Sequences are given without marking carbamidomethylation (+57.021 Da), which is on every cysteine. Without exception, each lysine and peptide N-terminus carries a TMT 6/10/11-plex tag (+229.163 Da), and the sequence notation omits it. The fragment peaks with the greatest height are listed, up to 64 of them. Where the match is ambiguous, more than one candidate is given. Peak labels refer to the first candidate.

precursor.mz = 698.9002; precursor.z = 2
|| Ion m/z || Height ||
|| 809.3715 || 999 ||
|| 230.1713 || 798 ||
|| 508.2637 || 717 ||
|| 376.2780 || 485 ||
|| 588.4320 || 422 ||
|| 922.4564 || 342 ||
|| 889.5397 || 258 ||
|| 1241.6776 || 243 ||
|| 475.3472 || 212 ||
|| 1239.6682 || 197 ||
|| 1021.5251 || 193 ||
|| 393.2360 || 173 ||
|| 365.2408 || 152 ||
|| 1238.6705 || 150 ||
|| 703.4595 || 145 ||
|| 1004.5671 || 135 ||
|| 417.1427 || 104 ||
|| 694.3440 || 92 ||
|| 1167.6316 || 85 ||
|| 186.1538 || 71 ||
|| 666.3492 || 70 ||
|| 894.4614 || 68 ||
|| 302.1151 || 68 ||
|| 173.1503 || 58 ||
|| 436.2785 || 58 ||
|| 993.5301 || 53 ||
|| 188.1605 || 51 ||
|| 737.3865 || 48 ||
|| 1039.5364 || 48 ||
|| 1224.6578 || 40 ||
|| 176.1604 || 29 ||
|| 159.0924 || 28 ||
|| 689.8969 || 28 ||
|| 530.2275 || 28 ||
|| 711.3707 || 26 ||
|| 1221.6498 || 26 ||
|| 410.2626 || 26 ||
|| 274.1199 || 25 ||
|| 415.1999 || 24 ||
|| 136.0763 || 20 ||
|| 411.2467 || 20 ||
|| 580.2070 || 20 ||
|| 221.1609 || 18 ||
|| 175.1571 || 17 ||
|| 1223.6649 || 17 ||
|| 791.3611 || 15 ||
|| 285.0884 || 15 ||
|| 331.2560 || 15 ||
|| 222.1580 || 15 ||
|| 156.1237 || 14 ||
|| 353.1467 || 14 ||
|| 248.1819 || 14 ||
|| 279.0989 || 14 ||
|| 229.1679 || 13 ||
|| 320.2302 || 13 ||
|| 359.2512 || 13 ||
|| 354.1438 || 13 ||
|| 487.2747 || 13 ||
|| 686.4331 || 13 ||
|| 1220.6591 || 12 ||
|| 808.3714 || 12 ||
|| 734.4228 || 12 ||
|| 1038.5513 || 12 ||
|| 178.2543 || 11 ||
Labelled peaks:
376.28 → y1
475.35 → y2
588.43 → y3
703.46 → y4
889.54 → y5
1004.57 → y6
393.24 → b1
508.26 → b2
694.34 → b3
809.37 → b4
922.46 → b5
1021.53 → b6
359.25 → y1-NH3
686.43 → y4-NH3
791.36 → b4-H2O
365.24 → a1
666.35 → a3
894.46 → a5
993.53 → a6
689.90 → precursor-H2O^2
274.12 → DW-CO internal
302.12 → DW internal
415.20 → WDL internal
417.14 → DWD internal
530.23 → DWDL internal
136.08 → imm Y
159.09 → imm W
230.17 → cleaved tag
Call: YDWDLVK
Probability: 0.99
Calculated monoisotopic mass: 1395.7804 Da; Precursor mass error: +3.9 ppm; Intensity explained: 80%; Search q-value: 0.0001; Protein match: Catalase-peroxidase (katG, Q24YU1); Order not shown by the fragments: none

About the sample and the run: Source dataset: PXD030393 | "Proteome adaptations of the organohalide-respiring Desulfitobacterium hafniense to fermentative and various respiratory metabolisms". Sample: Desulfitobacterium hafniense DCB-2. Conditions of this sample: strain: DCB-2; material: cells; extract: OFF-Gel peptide fraction; fraction: 01. The digest was prepared with trypsin. Precursors were fragmented using HCD; instrument: Orbitrap Fusion Lumos.